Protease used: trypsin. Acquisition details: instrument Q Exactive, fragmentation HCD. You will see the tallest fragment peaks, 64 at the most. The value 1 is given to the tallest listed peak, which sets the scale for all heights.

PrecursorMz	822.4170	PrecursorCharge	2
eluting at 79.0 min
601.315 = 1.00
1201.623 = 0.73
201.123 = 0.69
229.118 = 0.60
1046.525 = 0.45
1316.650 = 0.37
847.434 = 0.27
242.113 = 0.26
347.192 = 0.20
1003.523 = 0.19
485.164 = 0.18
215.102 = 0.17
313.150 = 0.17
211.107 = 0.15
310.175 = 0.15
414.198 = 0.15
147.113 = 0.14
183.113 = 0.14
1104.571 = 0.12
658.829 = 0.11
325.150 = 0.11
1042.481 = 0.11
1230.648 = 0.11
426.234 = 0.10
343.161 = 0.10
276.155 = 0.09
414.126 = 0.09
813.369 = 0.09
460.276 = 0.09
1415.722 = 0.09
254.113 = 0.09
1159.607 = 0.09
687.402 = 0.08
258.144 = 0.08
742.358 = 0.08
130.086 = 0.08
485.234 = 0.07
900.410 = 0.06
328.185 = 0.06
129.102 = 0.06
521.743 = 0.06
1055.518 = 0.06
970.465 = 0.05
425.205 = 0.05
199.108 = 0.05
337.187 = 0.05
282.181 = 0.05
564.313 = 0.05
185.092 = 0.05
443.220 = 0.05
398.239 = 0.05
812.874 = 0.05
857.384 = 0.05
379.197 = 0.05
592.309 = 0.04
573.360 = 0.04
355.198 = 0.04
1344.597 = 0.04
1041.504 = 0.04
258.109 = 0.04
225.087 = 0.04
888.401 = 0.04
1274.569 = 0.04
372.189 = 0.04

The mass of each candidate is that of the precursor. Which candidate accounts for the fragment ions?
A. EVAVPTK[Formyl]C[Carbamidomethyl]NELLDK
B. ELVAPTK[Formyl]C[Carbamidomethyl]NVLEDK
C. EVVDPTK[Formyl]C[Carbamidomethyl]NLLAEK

C, sequence EVVDPTK[Formyl]C[Carbamidomethyl]NLLAEK. Matched ions (b and y): 3 for A, 2 for B and 16 for C.

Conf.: fairly high
Peak identities:
mz,ion
601.315,y10++
1201.623,y10
201.123,a2
229.118,b2
1316.650,y11
847.434,y7
347.192,y3
1003.523,y8
215.102,VD internal
211.107,b2-H2O
310.175,b3-H2O
147.113,y1
1104.571,y9
658.829,y11++
276.155,y2
460.276,y4
1415.722,y12
687.402,y6
258.144,y2-H2O
742.358,PTK[Formyl]C[Carbamidomethyl]NL internal
130.086,y1-NH3
328.185,b3
129.102,y1-H2O
425.205,b4-H2O
199.108,PT internal
337.187,PTK[Formyl]-H2O internal
592.309,y10-H2O++
573.360,y5
355.198,PTK[Formyl] internal